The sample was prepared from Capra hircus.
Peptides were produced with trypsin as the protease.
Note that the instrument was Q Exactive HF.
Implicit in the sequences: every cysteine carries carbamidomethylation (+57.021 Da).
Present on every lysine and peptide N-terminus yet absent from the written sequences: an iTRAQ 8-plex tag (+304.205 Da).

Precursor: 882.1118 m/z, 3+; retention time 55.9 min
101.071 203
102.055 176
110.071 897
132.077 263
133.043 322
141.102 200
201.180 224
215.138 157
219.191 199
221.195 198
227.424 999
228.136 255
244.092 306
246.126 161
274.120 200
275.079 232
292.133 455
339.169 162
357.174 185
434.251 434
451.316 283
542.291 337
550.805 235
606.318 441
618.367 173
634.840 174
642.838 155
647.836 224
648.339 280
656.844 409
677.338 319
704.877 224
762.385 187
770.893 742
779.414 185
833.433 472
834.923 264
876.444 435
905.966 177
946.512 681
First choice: EENVGLHQTLDQTLNELNCI
Est. probability: 0.99
Modified residues: only the fixed ones | Precursor mass error: +0.7 ppm | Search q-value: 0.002 | From protein: Tropomyosin alpha-4 chain (TPM4, A0A452E083) | Protein's organism: Capra hircus | Measured neutral mass: 2643.314 Da | Residues whose order the peaks leave open: E2-N3, V4-G5, L10-D11, T13-N18, C19-I20
Fragment assignments: 101.07: imm(Q) | 102.06: imm(E) | 110.07: imm(H) | 133.04: imm(C(cam)) | 215.14: internal-TL | 228.14: internal-LN | 244.09: internal-EN | 274.12: y2-H2O | 275.08: internal-NC | 292.13: y2 | 357.17: internal-LDQ | 434.25: b1 | 542.29: b7^2+ | 606.32: b8^2+ | 647.84: b9-H2O^2+ | 648.34: b9-NH3^2+ | 656.84: b9^2+ | 677.34: b3 | 704.88: b10-NH3^2+ | 762.39: b11-NH3^2+ | 770.89: b11^2+ | 833.43: b5 | 834.92: b12^2+ | 876.44: parent-NH3^3+ | 946.51: b6